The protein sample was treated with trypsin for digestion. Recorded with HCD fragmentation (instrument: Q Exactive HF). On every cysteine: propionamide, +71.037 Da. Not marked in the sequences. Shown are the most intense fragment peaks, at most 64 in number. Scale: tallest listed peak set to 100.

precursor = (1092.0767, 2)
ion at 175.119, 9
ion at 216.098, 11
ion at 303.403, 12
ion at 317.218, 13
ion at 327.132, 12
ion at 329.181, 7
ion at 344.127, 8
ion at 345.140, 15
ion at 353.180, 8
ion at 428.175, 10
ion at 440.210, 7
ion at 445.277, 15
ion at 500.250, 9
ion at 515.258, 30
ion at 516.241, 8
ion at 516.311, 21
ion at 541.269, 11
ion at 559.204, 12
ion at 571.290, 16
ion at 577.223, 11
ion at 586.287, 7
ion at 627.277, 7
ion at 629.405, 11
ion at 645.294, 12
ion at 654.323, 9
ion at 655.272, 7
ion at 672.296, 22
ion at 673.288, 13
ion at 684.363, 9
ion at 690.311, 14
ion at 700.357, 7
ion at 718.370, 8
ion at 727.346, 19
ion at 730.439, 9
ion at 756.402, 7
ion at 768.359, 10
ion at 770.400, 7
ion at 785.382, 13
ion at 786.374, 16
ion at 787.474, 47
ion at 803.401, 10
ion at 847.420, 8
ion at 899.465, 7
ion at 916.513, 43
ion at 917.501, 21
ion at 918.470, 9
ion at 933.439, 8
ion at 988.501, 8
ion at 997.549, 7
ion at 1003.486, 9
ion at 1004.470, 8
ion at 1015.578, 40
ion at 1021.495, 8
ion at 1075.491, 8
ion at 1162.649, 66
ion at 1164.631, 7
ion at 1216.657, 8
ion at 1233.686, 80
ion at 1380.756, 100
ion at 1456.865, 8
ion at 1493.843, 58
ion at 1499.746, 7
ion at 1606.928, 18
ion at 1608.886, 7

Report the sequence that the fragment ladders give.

The neutral mass calculated from the precursor m/z 1092.0767 and charge 2+ is 2182.139 Da.

y series, C-terminal end first, starting from the mass of water plus a proton (19.018):
y? 317.218: +298.200 = a gap, left open
y? 445.277: +128.059 = Q
y? 516.311: +71.034 = A
y? 629.405: +113.094 = L/I
y? 730.439: +101.034 = T
y? 787.474: +57.035 = G
y? 916.513: +129.039 = E
y? 1015.578: +99.065 = V
y? 1162.649: +147.071 = F
y? 1233.686: +71.037 = A
y? 1380.756: +147.070 = F
y? 1493.843: +113.087 = L/I
y? 1606.928: +113.085 = L/I
MH+ exceeds the last y ion by 576.22, corresponding to a gap, left open

The b-ion series, read from the N-terminus, with a start of 1.007 (one proton):
b? 577.223: +576.216 = a gap, left open
b? 690.311: +113.088 = L/I
b? 803.401: +113.090 = L/I
b? 1021.495: +218.094 = a gap (could be A + F, in either order)

Sequence with mass gaps: <gap 576.216>LLFAFVEGTLAQ<gap 298.200>. L stands for leucine or isoleucine, which have the same mass.

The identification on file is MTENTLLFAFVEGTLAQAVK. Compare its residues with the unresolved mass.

576.216 = MTENT (calculated 576.221)
298.200 = AVK (calculated 298.200)
Calculated mass 2182.134 Da; observed 2182.139 Da.

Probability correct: 99%
Matched peaks: y13 at 1380.76, y12 at 1233.69, y11 at 1162.65, y14 at 1493.84, y8 at 787.47, y9 at 916.51, y10 at 1015.58, b6-H2O at 672.30, y5 at 516.31, y15 at 1606.93, b7-NH3 at 786.37, y4 at 445.28, int(TEN) at 345.14, b6 at 690.31, b6-NH3 at 673.29, y3 at 317.22, b7-H2O at 785.38, int(TEN-H2O) at 327.13, int(NT) at 216.10, b5 at 577.22, y6 at 629.41, b7 at 803.40, b9-H2O at 1003.49, y7 at 730.44, b8-NH3 at 933.44, b3-H2O at 344.13, b9-NH3 at 1004.47, y12-NH3 at 1216.66, b9 at 1021.50, int(NTL) at 329.18, y10-H2O at 997.55